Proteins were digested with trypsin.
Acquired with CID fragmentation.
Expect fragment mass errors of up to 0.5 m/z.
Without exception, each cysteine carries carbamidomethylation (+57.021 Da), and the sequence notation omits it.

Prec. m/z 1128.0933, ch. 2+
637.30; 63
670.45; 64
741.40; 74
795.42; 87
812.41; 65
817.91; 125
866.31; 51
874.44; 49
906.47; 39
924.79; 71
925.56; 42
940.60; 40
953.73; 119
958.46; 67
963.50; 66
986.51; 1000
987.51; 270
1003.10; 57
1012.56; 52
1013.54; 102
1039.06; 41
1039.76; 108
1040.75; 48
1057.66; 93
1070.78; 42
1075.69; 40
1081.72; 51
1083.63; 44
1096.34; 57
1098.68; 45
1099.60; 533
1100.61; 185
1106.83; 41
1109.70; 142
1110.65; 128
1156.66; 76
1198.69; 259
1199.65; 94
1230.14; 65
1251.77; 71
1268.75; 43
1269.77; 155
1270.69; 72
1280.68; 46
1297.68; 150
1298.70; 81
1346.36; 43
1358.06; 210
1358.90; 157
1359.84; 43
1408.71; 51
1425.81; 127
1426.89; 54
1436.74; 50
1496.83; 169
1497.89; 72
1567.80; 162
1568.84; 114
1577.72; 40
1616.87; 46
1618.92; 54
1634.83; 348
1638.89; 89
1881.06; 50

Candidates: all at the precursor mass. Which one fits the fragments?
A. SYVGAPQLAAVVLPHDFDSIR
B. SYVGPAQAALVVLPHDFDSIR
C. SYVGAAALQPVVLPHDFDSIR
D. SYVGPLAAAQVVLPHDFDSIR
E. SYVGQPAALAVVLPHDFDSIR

SYVGPLAAAQVVLPHDFDSIR (D). Number of matched b and y ions: 16 for A, 17 for B, 16 for C, 20 for D and 18 for E.

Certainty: very high, 99%
Ion assignments: y_8+ 986.51, y_9+ 1099.60, y_8+ M+1 987.51, y_10+ 1198.69, y_9+ M+1 1100.61, y_13+ 1496.83, y_14+ 1567.80, b_13+ 1269.77, y_11+ 1297.68, y_12+ 1425.81, y_18++ 953.73, y_14+ M+1 1568.84, y_10+ M+1 1199.65, b_11+ 1057.66, y_15+ 1638.89, y_11+ M+1 1298.70, b_12+ 1156.66, b_8-H2O+ 741.40, b_13+ M+1 1270.69, y_13+ M+1 1497.89, b_13-H2O+ 1251.77, b_10+ 958.46, b_9-H2O+ 812.41, b_7-H2O+ 670.45, y_5+ 637.30, y_19++ 1003.10, y_12+ M+1 1426.89, b_16+ 1618.92, y_12-NH3+ 1408.71, b_18+ 1881.06, y_11-NH3+ 1280.68, b_10-H2O+ 940.60